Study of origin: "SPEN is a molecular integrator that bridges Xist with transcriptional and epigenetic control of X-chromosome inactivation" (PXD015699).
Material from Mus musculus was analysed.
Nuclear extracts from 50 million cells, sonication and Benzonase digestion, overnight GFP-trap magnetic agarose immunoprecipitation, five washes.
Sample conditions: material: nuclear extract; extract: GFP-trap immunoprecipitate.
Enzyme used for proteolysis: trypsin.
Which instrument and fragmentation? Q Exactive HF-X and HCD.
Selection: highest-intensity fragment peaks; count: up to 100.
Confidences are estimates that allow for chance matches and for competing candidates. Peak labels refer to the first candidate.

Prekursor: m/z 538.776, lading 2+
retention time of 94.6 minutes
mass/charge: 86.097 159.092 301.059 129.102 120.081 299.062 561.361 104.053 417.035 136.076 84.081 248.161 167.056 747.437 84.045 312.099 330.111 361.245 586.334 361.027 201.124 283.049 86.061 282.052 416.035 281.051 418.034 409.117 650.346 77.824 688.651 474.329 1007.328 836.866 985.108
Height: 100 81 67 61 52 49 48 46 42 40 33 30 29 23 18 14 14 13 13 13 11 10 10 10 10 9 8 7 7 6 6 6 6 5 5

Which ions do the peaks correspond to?
y2 +TK at 248.161; y3 +L at 361.245; y4 +L at 474.329; y5 +S at 561.361; y6 +W at 747.437; b3 +[Gln->pyro-Glu]-QSM at 330.111; y1-H2O at 129.102; b3-H2O at 312.099; a1 at 84.045; int SL at 201.124; immonium K-NH3 at 84.081; immonium L/I at 86.097; immonium M at 104.053; immonium W at 159.092

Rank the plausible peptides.
[Gln->pyro-Glu]-QSMWSLLTK, 0.99

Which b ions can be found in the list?
b3.

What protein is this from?
Condensin complex subunit 2 (Ncaph, Q8C156), residues 639 to 647.